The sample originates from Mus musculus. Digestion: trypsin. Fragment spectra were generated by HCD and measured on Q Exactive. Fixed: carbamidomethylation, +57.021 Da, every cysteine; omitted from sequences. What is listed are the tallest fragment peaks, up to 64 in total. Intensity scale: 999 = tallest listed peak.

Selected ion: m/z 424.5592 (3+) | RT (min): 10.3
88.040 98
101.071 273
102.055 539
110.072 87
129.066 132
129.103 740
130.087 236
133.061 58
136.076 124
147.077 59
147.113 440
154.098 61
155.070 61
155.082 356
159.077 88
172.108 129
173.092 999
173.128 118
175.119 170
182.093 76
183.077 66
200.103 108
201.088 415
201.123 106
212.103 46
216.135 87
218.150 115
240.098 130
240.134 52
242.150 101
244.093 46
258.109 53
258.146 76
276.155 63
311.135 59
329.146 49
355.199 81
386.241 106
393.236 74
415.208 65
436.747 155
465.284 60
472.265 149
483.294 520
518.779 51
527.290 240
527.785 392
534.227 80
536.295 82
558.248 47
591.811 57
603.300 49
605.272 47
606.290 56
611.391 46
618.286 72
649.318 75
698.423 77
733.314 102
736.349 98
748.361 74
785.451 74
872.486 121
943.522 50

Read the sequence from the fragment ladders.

The precursor at m/z 424.5592 with charge 3+ has a neutral mass of 1270.656 Da.

y ladder as read from the C-terminus, with water plus a proton (19.018) as the base:
y1 147.113: +128.095 = K
y2 218.150: +71.037 = A
y4 386.241: +168.091 = a gap (could be A + P, in either order)
y5 483.294: +97.053 = P
y6 611.391: +128.097 = K
y7 698.423: +87.032 = S
y8 785.451: +87.028 = S
y9 872.486: +87.035 = S
y10 943.522: +71.036 = A
From the final y ion to the whole peptide (MH+): 328.14 = unidentified residues

Here is the b series, read from the N-terminus and starting from a proton (1.007):
b2 201.088: +200.081 = a gap (could be A + E, in either order)
b3 329.146: +128.058 = Q

Reading, N- to C-terminus: [200.081 Da]QASSSKP[168.091 Da]AK (unresolved stretches are given as masses).

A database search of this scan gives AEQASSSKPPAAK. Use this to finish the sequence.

AE weighs 200.080, for the gap of 200.081.
PA weighs 168.090, for the gap of 168.091.
Calculated mass 1270.652 Da; observed 1270.656 Da.

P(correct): 99%
Assignments:
mz,ion
173.092,a2
129.103,y1-H2O
102.055,immonium E
483.294,y5
147.113,y1
201.088,b2
527.785,y11-NH3^2
101.071,immonium Q
527.290,y11-H2O^2
130.087,y1-NH3
436.747,y9^2
472.265,y10^2
240.098,int(EQ-H2O)
172.108,int(QA-CO)
872.486,y9
218.150,y2
200.103,int(QA)
386.241,y4
201.123,y2-NH3
242.150,y5^2
159.077,int(AS)
216.135,int(SK)
536.295,y11^2
698.423,y7
785.451,y8
183.077,b2-H2O
311.135,b3-H2O
591.811,y12-H2O^2
258.109,int(EQ)
240.134,int(PAA)
943.522,y10
329.146,b3
611.391,y6